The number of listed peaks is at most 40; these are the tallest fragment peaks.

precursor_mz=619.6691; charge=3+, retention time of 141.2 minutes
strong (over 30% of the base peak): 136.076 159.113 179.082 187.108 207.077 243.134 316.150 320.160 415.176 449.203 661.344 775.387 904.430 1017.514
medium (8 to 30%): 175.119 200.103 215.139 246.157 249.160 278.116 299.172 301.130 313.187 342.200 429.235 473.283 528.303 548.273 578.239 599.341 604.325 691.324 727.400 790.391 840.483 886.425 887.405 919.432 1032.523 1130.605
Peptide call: SVEIVAQLIENGMNIAR, 99%
Molecular formula: C79H137N23O26S
Matched intensity: 61%
Bond coverage: 14 of 16
From protein: Pyruvate kinase (NEMVEDRAFT_v1g157664, A7RER9)
Species: Nematostella vectensis
Measured neutral mass: 1855.985 Da
Stretches of unproven order: S1-V2, N14-I15
Peak annotations:
m/z 175.119: y1
m/z 246.157: y2
m/z 473.283: y4
m/z 604.325: y5
m/z 661.344: y6
m/z 775.387: y7
m/z 904.430: y8
m/z 1017.514: y9
m/z 1130.605: y10
m/z 187.108: b2
m/z 316.150: b3
m/z 429.235: b4
m/z 528.303: b5
m/z 599.341: b6
m/z 727.400: b7
m/z 840.483: b8
m/z 886.425: y8-H2O
m/z 887.405: y8-NH3
m/z 159.113: a2
m/z 200.103: int AQ
m/z 215.139: int EI-CO
m/z 243.134: int EI
m/z 299.172: int VAQ
m/z 313.187: int AQL
m/z 342.200: int VEI

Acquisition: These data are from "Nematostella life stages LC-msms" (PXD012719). The material is from Nematostella vectensis. The proteins underwent trypsin digestion. Peptides were fragmented with HCD and the spectra were recorded on Q Exactive.